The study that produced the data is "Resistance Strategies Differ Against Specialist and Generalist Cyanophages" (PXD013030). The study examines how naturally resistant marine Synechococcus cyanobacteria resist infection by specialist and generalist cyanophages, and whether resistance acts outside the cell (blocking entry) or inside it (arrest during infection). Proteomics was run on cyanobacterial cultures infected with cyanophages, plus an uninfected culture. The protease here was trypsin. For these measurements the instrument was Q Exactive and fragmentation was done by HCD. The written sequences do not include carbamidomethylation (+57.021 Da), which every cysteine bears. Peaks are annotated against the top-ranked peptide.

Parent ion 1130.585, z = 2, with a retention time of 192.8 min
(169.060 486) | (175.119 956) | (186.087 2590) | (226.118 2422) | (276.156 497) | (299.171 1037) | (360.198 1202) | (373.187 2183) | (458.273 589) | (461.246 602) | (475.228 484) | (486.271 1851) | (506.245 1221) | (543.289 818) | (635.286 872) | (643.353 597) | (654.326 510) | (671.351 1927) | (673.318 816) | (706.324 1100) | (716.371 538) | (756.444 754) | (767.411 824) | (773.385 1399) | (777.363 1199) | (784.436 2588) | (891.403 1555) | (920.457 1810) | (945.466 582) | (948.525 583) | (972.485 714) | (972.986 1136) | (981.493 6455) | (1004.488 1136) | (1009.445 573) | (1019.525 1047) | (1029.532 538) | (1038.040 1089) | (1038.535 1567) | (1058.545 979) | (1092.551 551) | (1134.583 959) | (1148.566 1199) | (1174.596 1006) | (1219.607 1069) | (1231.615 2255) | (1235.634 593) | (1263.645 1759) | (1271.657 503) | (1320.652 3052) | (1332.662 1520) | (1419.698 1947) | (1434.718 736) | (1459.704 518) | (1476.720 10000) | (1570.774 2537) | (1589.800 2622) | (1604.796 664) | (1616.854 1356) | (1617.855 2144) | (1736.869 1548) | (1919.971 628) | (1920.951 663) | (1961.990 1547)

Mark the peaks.
276.156	y2 +EK
506.245	y4 +TE
635.286	y5 +E
706.324	y6 +A
777.363	y7 +A
891.403	y8 +N
1004.488	y9 +L
1174.596	y11 +GL
1231.615	y12 +G
1332.662	y13 +T
1419.698	y14 +S
1476.720	y15 +G
1589.800	y16 +I
1736.869	y17 +F
1961.990	y19 +PQ
981.493	y19^2+
1038.040	y20^2+ +L
186.087	b2 +GQ
299.171	b3 +L
671.351	b6 +PQF
784.436	b7 +I
1029.532	b10 +GST
972.485	y19-H2O^2+
972.986	y19-NH3^2+
169.060	b2-NH3
654.326	b6-NH3
767.411	b7-NH3
643.353	a6
756.444	a7
226.118	int. PQ
373.187	int. PQF
486.271	int. LPQF
543.289	int. PQFIG
1038.535	y20^2+ isotope

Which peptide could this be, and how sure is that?
GQLPQFIGSTGGLLNAAETEEK 90%

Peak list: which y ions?
y2, y4, y5, y6, y7, y8, y9, y11, y12, y13, y14, y15, y16, y17, y19 and y20.

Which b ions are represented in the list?
b2, b3, b6, b7 and b10.